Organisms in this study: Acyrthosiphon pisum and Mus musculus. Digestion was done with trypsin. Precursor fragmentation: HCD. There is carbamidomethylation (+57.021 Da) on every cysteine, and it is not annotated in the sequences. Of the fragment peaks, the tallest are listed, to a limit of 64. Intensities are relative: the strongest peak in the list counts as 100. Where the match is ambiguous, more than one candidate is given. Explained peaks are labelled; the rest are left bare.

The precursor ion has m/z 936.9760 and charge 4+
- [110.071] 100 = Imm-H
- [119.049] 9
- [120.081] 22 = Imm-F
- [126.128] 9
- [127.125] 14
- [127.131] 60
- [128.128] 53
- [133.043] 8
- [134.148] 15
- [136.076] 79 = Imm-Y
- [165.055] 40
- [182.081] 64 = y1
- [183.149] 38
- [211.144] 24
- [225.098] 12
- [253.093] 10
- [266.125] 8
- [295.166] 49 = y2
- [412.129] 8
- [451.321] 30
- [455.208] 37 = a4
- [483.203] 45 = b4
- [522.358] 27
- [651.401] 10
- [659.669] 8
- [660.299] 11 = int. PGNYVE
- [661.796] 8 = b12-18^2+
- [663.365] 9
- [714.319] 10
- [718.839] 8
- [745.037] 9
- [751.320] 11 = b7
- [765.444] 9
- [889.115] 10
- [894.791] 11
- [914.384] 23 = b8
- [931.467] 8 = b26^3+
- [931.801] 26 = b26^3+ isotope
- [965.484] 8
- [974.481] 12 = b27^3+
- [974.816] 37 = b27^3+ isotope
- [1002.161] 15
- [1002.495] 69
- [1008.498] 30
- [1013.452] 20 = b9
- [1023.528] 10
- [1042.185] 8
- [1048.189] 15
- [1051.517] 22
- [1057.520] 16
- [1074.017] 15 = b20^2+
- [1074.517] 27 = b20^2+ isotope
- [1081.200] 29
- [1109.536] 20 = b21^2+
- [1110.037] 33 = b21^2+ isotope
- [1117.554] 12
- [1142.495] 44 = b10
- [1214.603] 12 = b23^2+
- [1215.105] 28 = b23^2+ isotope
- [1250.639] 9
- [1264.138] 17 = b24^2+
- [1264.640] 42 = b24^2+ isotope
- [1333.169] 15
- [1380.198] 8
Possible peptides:
1. VMDHPGNYVEPTIVTGLAHDAPIVHQETFAPILY [highly likely]
Modifications: none; Chemical formula: C172H258N42O50S; Matched intensity: 52%; Protein: Alpha-aminoadipic semialdehyde dehydrogenase (Aldh7a1, Q9DBF1); Residues: 401-434; Taxon: Mus musculus; Observed mass: 3743.875 Da; Specificity: one end was not made by the enzyme; Residues the ladder does not order: V1-H4, P5-N7, P11-D20, P22-I23, H25-Q26, T28-I32